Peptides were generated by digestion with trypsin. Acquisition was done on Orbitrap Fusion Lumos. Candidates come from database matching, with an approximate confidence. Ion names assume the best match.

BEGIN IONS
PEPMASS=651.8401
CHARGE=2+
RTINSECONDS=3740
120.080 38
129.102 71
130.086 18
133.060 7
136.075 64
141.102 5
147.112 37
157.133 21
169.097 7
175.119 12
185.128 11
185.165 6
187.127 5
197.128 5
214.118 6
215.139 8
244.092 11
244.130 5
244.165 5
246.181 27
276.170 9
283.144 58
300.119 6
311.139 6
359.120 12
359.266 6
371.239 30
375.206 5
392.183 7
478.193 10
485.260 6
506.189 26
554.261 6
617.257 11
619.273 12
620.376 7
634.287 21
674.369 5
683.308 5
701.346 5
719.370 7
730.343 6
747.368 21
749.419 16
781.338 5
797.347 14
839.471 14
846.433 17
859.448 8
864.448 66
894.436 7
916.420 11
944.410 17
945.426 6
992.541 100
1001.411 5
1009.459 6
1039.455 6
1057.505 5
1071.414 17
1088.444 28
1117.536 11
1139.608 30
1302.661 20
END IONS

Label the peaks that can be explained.
120.080 -> imm F, 129.102 -> y1-H2O+, 130.086 -> y1-NH3+, 136.075 -> imm Y, 147.112 -> y1+, 244.092 -> EN internal, 244.130 -> KD internal, 246.181 -> y2+, 276.170 -> FK internal, 283.144 -> a2+, 311.139 -> b2+, 359.120 -> DEN internal, 359.266 -> y3+, 375.206 -> NFI internal, 506.189 -> DENF internal, 554.261 -> b4+, 620.376 -> y5+, 683.308 -> b5+, 749.419 -> y6+, 797.347 -> b6+, 846.433 -> y7-H2O+, 864.448 -> y7+, 916.420 -> a7+, 944.410 -> b7+, 992.541 -> y8+, 1057.505 -> b8+, 1139.608 -> y9+

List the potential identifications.
1) YFKDENFIVK, 0.99

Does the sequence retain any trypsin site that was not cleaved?
missed=1; after K3.

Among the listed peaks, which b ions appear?
b2, b4, b5, b6, b7 and b8.

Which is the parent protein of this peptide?
Peptidyl-prolyl cis-trans isomerase (g.21923, A0A1B6FR39, Cuerna arida), residues 110 to 119 (not unique: other genes encoding it, 1).